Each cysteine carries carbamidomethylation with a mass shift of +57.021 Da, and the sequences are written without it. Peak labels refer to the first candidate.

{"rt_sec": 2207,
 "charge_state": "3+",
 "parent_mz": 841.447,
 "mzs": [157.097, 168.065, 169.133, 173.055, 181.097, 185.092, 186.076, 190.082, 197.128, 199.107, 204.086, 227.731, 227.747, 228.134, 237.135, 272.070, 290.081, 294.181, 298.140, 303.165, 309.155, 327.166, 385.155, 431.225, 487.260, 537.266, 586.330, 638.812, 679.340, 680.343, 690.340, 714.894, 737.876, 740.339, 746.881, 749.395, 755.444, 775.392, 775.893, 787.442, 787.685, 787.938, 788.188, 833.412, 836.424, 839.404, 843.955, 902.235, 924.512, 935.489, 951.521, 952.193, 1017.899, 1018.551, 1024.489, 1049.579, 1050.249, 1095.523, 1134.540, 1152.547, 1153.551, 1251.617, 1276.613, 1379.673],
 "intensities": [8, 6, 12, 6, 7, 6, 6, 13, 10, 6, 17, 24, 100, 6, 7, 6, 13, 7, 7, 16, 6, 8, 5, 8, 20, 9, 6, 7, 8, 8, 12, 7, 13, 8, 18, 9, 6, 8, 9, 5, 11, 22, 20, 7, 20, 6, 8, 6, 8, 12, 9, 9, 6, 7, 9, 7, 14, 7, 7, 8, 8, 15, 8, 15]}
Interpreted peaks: b2 237.135, y4 487.260, y5 586.330, b13 2+ 638.812, b14-H2O 2+ 679.340, b15 2+ 737.876, y6 749.395, y7 836.424, b17 2+ 843.955, y8 935.489, b20 2+ 1018.551, b13 1276.613
Candidate: VHPIPLESGGSSDVVLVSYVPSQR
How sure: 90%
Not ruled out: none found
Modified residues: none
Calculated mass: 2521.3177 Da
Precursor neutral mass: 2521.319 Da
Stretches of unproven order: V1-H2, P3-D13, P21-R24

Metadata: Digestion: trypsin. Fragment ions were generated by HCD.